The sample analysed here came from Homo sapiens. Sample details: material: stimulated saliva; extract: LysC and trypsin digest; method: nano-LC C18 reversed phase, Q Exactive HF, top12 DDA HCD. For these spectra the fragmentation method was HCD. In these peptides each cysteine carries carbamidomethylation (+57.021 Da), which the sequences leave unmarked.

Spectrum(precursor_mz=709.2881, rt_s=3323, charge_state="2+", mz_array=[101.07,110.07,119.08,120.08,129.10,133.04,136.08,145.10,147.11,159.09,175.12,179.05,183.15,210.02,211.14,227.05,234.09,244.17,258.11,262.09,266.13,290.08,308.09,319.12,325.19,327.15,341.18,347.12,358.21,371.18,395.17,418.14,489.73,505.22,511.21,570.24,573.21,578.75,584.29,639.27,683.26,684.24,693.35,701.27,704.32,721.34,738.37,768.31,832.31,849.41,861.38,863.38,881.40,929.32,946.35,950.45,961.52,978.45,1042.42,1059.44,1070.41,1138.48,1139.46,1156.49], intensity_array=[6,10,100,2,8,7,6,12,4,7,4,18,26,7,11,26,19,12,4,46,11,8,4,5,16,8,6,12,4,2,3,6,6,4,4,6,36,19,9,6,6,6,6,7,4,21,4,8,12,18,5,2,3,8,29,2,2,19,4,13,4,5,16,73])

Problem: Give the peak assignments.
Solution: 179.05: y1 +C | 308.09: y2 +E | 573.21: y4 +HQ | 701.27: y5 +Q | 832.31: y6 +M | 946.35: y7 +N | 1059.44: y8 +L | 1156.49: y9 +P | 578.75: y9^2+ | 262.09: b2 +TC | 290.08: y2-18 | 418.14: y3-18 | 683.26: y5-18 | 684.24: y5-17 | 929.32: y7-17 | 1042.42: y8-17 | 1138.48: y9-18 | 1139.46: y9-17 | 570.24: y9-17^2+ | 234.09: a2 | 183.15: int. PL-28 | 211.14: int. PL | 258.11: int. QE | 266.13: int. QH | 325.19: int. PLN | 371.18: int. CPL | 395.17: int. HQE | 511.21: int. NMQH | 584.29: int. PLNMQ | 721.34: int. PLNMQH | 101.07: imm Q | 110.07: imm H | 133.04: imm C(cam)

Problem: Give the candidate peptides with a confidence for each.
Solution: TCPLNMQHQEC
ID confidence: 0.99

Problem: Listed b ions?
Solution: b2.

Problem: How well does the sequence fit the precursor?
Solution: +2.3 ppm, based on a calculated m/z of 709.2865.

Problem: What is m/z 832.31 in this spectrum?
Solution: At m/z 832.31: y6, corresponding to the last 6 residues (MQHQEC), charge 1+.

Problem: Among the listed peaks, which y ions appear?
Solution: y1, y2, y4, y5, y6, y7, y8 and y9.